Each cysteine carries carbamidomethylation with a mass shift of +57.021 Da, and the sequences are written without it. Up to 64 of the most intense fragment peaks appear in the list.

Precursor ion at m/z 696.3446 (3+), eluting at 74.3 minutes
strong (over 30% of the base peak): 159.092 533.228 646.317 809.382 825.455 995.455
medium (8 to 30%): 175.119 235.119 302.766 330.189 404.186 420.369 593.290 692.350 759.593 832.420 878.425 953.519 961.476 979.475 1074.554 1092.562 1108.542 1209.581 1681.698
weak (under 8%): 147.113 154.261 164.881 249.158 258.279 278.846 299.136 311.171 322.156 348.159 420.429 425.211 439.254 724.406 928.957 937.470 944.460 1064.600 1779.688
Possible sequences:
1) HPLMNVWTLWYLENDR - 99%
Monoisotopic mass: 2086.0095 Da | Error: +1.2 ppm | Source protein: Eukaryotic translation initiation factor 4E1 (eIF4E1, P48598) | Residues: 81-96 | Organism: Drosophila melanogaster | Residues the ladder does not order: H1-P2, L3-N5, N14-D15
Labelled peaks: imm W 159.092; y1 175.119; b2 235.119; b3-H2O 330.189; y3 404.186; y4 533.228; b5 593.290; y5 646.317; b6 692.350; y6 809.382; b7 878.425; b8-H2O 961.476; b8 979.475; y7 995.455; b9-H2O 1074.554; b9 1092.562; y8 1108.542; y9 1209.581

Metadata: Origin (species): Drosophila melanogaster. Recorded for this sample: material: flight muscle. The peptides come from proteins digested with trypsin. Instrument used: Q Exactive HF. Fragmentation used: HCD.